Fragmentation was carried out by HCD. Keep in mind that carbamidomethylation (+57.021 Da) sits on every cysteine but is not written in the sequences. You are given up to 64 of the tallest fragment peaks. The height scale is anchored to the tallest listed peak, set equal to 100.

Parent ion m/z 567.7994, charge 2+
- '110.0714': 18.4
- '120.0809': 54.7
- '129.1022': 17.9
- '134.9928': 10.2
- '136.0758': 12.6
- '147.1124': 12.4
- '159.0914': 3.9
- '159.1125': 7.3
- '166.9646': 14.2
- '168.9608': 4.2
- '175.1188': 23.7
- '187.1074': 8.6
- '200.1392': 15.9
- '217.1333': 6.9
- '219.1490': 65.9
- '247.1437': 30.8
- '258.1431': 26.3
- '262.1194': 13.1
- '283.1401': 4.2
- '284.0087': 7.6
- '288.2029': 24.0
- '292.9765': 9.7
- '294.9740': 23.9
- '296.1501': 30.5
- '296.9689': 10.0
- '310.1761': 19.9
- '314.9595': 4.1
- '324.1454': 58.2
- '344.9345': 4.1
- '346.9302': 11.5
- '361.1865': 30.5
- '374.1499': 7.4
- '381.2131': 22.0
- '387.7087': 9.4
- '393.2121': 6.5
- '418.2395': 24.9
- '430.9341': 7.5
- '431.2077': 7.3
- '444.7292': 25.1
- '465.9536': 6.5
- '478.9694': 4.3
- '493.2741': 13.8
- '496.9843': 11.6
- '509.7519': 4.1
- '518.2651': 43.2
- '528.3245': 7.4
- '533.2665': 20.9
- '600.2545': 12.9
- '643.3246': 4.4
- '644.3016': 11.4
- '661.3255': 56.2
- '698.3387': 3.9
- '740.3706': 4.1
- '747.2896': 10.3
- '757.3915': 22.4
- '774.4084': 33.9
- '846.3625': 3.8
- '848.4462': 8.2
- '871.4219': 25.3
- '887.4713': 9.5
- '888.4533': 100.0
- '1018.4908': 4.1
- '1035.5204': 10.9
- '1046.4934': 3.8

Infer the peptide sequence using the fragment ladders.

Precursor: m/z 567.7994; charge: 2+; neutral mass: 1133.584 Da.

y series | from C-terminus | start H2O + H+ (19.018):
y1 175.1188: +156.1010 = R
y3 418.2395: +243.1207 = possibly D + K, or G + W, or R + S (order not shown)
y4 533.2665: +115.0270 = D
y5 661.3255: +128.0590 = Q
y6 774.4084: +113.0829 = L/I
y7 888.4533: +114.0449 = N
y8 1035.5204: +147.0671 = F
From the end of the y ladder to the whole peptide (MH+): 99.07 = V

For the b series, read from the N-terminus and start from a proton (1.007):
b2 247.1437: +246.1364 = possibly F + V (order not shown)
b3 361.1865: +114.0428 = N

So far the sequence reads VFNLQD(243.1207 Da)R, with masses in place of the unread parts. L is written for L/I.

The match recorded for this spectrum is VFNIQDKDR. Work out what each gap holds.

243.1207 Da is KD, whose residues add up to 243.122.
Peptide mass: 1133.583 Da (calculated).

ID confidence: 99%
Explained peaks: y1 (175.12); y3 (418.24); y4 (533.27); y5 (661.33); y6 (774.41); y6^2 (387.71); y7 (888.45); y7^2 (444.73); y8 (1035.52); y8^2 (518.27); b2 (247.14); b3 (361.19); y5-17 (644.30); y7-17 (871.42); y8-17 (1018.49); y8-17^2 (509.75); a2 (219.15); int FN (262.12); immonium F (120.08)